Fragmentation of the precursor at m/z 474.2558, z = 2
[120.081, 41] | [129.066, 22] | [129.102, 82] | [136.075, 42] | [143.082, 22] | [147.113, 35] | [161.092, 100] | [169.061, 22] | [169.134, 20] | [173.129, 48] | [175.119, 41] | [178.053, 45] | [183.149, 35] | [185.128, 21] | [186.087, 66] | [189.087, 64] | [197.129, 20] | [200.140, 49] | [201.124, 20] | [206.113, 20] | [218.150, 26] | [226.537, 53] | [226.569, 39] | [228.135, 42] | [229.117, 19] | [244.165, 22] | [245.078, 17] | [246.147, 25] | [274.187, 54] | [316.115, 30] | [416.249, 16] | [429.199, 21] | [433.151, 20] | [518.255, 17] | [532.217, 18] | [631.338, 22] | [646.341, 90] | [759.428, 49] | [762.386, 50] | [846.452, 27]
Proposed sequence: TSIDEAIAK (99%)
Mods: none; Theoretical neutral mass: 946.4971 Da; Precursor error: -0.1 ppm; Intensity explained: 40%; Cleavages seen: 5 of 8; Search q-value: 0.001; Source protein: Dinitrogenase iron-molybdenum cofactor biosynthesis domain-containing protein (Ferpe_1872, H9UEH8); Position in protein: 128-136; Organism: Fervidobacterium pennivorans; Measured neutral mass: 946.497 Da; Stretches of unproven order: D4-I7
Matched peaks: y1+ at 147.113; y2+ at 218.150; y6+ at 646.341; y7+ at 759.428; y8+ at 846.452; b2+ at 189.087; y1-H2O+ at 129.102; y2-H2O+ at 200.140; y2-NH3+ at 201.124; a2+ at 161.092; int. DEA at 316.115; int. IDEA at 429.199

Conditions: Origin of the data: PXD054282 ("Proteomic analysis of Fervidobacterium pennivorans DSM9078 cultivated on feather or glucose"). In terms of species, the sample is from Fervidobacterium pennivorans DSM 9078. Sample details: strain: DSM 9078; genome: CP003260. enzyme=trypsin. The instrument was Orbitrap Exploris 480.